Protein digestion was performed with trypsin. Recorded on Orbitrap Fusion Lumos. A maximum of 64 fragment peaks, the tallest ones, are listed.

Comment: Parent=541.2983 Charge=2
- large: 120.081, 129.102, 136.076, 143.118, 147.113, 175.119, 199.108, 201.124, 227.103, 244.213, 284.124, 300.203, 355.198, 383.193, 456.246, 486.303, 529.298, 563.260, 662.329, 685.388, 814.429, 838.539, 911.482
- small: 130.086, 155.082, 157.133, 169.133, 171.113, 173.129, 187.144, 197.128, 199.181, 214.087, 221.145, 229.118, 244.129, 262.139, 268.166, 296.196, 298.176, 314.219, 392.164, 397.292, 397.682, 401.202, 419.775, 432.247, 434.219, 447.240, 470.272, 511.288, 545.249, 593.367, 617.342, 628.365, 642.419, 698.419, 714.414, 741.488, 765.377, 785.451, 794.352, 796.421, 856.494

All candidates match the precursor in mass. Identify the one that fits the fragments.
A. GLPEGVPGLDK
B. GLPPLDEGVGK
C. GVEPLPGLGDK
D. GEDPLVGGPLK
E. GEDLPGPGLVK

Best fit: A
For the b and y ions, the match counts are 11 for A, 6 for B, 4 for C, 1 for D and 1 for E.

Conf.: secure
Explained peaks:
129.102 y(1)-H2O
130.086 y(1)-NH3
143.118 a(2)
147.113 y(1)
155.082 int PG
169.133 int VP-CO
171.113 b(2)
197.128 int VP
199.108 int PE-CO
201.124 int LD-CO
227.103 int PE
229.118 int LD
244.129 y(2)-H2O
262.139 y(2)
268.166 b(3)
284.124 int PEG
383.193 int PEGV
432.247 y(4)
447.240 y(9)-H2O(2+)
456.246 y(9)(2+)
511.288 y(5)-H2O
529.298 y(5)
628.365 y(6)
685.388 y(7)
796.421 y(8)-H2O
814.429 y(8)
911.482 y(9)